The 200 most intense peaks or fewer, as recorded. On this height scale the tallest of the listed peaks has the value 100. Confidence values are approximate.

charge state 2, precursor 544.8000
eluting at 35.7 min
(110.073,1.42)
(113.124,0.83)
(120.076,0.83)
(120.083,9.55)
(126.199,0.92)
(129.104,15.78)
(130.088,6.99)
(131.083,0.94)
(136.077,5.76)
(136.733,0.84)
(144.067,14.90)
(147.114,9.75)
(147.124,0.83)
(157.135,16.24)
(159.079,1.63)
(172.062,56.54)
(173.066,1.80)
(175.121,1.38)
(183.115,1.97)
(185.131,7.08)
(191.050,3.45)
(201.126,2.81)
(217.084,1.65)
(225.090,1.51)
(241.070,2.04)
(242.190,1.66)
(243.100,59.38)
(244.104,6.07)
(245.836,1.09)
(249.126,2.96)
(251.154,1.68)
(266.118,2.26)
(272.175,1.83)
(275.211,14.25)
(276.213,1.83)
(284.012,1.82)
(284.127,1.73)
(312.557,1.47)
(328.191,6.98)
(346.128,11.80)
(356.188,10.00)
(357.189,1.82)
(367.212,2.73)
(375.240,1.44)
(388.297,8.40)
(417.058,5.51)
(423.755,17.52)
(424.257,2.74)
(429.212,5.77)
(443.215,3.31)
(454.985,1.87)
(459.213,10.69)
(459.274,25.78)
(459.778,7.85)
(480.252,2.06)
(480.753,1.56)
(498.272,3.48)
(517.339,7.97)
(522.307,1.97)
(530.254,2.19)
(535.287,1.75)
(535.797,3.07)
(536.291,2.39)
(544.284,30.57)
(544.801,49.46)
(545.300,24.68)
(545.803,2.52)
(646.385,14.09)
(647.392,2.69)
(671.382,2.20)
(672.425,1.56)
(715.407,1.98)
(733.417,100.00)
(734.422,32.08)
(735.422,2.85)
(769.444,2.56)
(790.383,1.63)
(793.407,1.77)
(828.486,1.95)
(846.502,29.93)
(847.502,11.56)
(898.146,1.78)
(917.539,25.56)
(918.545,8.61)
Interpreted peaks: y1 at 147.114 | y2 at 275.211 | y3 at 388.297 | y4 at 517.339 | y5 at 646.385 | y6 at 733.417 | y6^2 at 367.212 | y7 at 846.502 | y7^2 at 423.755 | y8 at 917.539 | y8^2 at 459.274 | b1 at 172.062 | b2 at 243.100 | b3 at 356.188 | b4 at 443.215 | y1-H2O at 129.104 | y1-NH3 at 130.088 | y6-H2O at 715.407 | y7-H2O at 828.486 | b2-H2O at 225.090 | a1 at 144.067 | a3 at 328.191 | parent-H2O^2 at 535.797 | parent-NH3^2 at 536.291 | parent^2 at 544.801 | internal AL-CO at 157.135 | internal LS-H2O at 183.115 | internal AL at 185.131 | internal LS at 201.126 | internal SE at 217.084 | internal IK at 242.190 | internal SEE at 346.128 | internal LSEE at 459.213 | b1 M+1 at 173.066 | b2 M+1 at 244.104 | y2 M+1 at 276.213 | b3 M+1 at 357.189 | y7^2 M+1 at 424.257 | y8^2 M+1 at 459.778 | parent^2 M+1 at 545.300 | parent^2 M+2 at 545.803 | y5 M+1 at 647.392 | y6 M+1 at 734.422 | y6 M+2 at 735.422 | y7 M+1 at 847.502 | y8 M+1 at 918.545
Match: (+42.01)-EALSEEIKK
Probability: 99%
Lower-ranked matches: none in contention
Elemental formula: C47H81N11O18; Precursor mass error: +8.6 ppm; Explained intensity: 85%; Bond coverage: 8 of 8; Source protein: Guanylate kinase (GUK1, Q16774); Protein positions: 183-191; Organism: Homo sapiens; Order not fixed by the main ion series: none

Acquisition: The sample was sourced from Homo sapiens. enzyme=trypsin. Fragmented by HCD.